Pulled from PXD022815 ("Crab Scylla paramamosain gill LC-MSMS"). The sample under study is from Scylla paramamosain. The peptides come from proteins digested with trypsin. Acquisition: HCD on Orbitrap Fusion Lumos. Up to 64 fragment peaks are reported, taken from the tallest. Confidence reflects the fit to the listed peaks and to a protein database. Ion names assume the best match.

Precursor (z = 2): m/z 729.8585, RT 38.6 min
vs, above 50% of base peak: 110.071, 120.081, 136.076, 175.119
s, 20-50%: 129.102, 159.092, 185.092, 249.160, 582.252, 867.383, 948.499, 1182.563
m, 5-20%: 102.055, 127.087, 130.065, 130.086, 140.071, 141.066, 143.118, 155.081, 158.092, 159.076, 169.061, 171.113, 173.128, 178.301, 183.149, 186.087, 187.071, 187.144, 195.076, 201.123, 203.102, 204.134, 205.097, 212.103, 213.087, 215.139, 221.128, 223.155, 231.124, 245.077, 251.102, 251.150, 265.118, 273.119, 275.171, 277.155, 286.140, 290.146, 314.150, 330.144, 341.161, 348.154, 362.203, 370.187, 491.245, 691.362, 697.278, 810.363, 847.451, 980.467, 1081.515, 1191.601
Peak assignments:
  136.076 immonium Y
  175.119 y1
  867.383 y7
  249.160 a2
  582.252 y4
  1182.563 y10
  980.467 y8
  290.146 y2
  1081.515 y9
  277.155 b2
  697.278 y5
  158.092 y1-NH3
  102.055 immonium E
  810.363 y6
  286.140 GID internal
  273.119 y2-NH3
Suggested sequence: IYTTLGIDYEDR
Confidence in the match: confident
Next best: none close
Formula: C65H99N15O23 | Calculated monoisotopic mass: 1457.7038 Da | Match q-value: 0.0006 | Precursor neutral mass: 1457.702 Da
Likely interfering peptide: LGPGWTGVSIESAGK (2+), giving b2 171.113, y2 204.134, y3 275.171, y4 362.203, y5 491.245, y7 691.362, y9 847.451, y10 948.499, y12 1191.601